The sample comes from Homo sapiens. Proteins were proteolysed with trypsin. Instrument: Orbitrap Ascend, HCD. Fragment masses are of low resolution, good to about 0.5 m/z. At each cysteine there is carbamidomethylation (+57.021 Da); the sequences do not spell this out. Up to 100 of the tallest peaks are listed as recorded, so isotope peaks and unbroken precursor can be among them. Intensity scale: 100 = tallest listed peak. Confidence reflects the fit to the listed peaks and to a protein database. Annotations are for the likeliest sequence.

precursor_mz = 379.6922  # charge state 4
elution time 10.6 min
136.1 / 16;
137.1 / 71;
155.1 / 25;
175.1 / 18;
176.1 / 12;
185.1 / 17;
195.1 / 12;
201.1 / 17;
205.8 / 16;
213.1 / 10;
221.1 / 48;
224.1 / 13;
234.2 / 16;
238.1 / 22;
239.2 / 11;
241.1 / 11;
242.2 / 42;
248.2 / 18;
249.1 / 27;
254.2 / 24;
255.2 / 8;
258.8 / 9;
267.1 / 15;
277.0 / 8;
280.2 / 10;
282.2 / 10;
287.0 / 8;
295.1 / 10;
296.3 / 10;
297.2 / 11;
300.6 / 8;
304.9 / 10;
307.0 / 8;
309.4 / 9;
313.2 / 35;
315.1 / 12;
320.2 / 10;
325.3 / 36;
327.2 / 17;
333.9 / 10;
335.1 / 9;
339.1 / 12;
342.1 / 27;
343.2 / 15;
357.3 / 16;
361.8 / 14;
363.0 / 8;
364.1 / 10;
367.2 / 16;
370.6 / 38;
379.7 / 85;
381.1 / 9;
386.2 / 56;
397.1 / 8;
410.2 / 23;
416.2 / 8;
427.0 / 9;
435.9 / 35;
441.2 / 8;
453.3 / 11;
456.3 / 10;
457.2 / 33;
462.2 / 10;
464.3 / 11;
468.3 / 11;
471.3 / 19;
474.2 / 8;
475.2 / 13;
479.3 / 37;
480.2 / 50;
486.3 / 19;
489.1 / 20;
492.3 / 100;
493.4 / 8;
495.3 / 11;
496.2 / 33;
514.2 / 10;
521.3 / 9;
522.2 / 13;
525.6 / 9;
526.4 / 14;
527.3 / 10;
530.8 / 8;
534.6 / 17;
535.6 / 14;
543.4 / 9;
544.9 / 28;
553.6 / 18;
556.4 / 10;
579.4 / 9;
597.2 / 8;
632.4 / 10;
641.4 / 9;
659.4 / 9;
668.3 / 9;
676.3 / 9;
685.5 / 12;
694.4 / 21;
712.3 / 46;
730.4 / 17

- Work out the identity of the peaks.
  155.1 y1 +K(+8.01) | 242.2 y2 +S | 313.2 y3 +A | 410.2 y4 +P | 668.3 y6 +EE | 238.1 b2 +AR(+10.01) | 367.2 b3 +E | 496.2 b4 +E | 597.2 b5 +T | 712.3 b6 +D | 137.1 y1-H2O | 521.3 y5-H2O | 221.1 b2-NH3 | 480.2 b8-H2O^2+

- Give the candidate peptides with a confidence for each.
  {"AR(+10.01)EETDK(+8.01)EEPASK(+8.01)": 0.99}

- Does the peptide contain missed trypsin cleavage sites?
  No missed cleavages.

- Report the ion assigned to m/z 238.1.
  That peak, m/z 238.1, is b2: the first 2 residues (AR), charge 1+.

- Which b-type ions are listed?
  b2, b3, b4, b5 and b6.